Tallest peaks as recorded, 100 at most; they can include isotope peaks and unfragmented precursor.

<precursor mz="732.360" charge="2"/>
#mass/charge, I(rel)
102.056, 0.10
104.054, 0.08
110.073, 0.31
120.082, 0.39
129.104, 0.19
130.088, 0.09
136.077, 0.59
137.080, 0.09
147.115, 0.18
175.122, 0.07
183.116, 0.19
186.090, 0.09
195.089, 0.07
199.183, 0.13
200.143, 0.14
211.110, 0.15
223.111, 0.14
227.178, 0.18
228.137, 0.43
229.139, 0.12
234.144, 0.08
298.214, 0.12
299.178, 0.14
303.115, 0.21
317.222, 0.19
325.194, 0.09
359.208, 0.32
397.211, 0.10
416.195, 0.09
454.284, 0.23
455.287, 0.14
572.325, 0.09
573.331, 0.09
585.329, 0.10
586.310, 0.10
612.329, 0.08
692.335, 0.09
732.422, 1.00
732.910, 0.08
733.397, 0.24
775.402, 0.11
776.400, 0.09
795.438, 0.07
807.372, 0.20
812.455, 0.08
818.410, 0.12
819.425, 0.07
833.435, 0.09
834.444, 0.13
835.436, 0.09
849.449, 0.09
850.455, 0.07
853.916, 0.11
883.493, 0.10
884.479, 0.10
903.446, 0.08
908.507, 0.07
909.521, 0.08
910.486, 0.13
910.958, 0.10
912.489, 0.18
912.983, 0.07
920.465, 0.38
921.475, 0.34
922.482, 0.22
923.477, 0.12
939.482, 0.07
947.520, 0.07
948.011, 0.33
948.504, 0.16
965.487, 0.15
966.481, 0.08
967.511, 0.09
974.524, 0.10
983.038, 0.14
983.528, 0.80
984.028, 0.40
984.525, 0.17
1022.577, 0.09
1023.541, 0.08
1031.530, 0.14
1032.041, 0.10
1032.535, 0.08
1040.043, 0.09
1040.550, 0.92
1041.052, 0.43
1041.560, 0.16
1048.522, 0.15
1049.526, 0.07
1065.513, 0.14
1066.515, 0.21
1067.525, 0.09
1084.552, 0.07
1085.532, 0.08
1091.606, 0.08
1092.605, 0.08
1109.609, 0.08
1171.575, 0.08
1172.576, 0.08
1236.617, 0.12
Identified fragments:
y1	175.122
y3	359.208
y6	692.335
y7	807.372
y8	920.465
y9	1048.522
b3	303.115
b4	416.195
y8-17	903.446
immonium M	104.054
immonium F	120.082
y8 M+1	921.475
y8 M+2	922.482
y8 M+3	923.477
y9 M+1	1049.526
Likeliest peptide: MGNLQIDFADPSR [strong]
Elemental formula: C62H98N18O21S
Protein match: Guanine nucleotide-binding protein G(i) subunit alpha-2 (GNAI2, P04899)
Protein positions: 88-100
Measured neutral mass: 1462.705 Da
Peptide ends: one end was not made by the enzyme
Order not shown by the fragments: M1-N3, F8-D10, P11-S12

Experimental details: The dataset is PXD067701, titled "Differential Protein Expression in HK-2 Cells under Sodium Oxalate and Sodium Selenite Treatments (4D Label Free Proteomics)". Sampled organism(s): Homo sapiens. Human proximal tubular HK-2 cells were exposed to sodium oxalate (with sodium selenite also studied) to investigate oxalate-induced injury and ferroptosis by label-free proteomics. These runs hold untreated HK-2 cells and sodium oxalate-treated cells, three replicates each. Sample details: strain: HK-2; material: cells. The protein sample was treated with trypsin for digestion. Fragmentation by HCD; spectra measured on Q Exactive.